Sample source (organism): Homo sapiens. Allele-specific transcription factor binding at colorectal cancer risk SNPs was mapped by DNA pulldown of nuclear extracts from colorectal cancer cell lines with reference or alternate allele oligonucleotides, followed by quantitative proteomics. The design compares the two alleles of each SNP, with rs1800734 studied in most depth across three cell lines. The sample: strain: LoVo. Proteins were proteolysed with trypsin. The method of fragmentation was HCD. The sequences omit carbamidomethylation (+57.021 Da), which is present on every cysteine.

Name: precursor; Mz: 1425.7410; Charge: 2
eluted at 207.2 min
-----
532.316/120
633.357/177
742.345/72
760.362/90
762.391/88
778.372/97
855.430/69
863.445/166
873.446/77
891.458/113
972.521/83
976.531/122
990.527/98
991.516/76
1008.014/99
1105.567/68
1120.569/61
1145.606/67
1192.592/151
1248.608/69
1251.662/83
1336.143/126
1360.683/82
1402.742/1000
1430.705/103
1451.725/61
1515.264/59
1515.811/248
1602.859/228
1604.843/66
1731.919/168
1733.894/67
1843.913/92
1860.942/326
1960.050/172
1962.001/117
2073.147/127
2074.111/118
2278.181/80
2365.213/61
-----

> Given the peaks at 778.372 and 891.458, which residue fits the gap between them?
It works out to 113.086, which fits leucine or isoleucine (L/I) (residue mass 113.084).

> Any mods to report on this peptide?
None.

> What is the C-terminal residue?
It is lysine (K).

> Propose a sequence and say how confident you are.
LGSTQSGFLVEESLPLSELTETSNALK
Match probability: 0.99

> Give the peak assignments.
532.316: y5
633.357: y6
762.391: y7
863.445: y8
976.531: y9
1105.567: y10
1192.592: y11
1402.742: y13
1515.811: y14
1602.859: y15
1731.919: y16
1860.942: y17
778.372: b8
891.458: b9
990.527: b10
1248.608: b12
1843.913: y17-NH3
1360.683: y26-NH3 2+
760.362: b8-H2O
873.446: b9-H2O
972.521: b10-H2O
1430.705: b14-H2O

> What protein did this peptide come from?
Cell division cycle-associated protein 2 (CDCA2, Q69YH5), residues 250 to 276.

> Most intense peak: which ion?
m/z 1402.742 corresponds to y13, i.e. the last 13 residues (PLSELTETSNALK), charge 1+.

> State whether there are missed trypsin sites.
None were missed.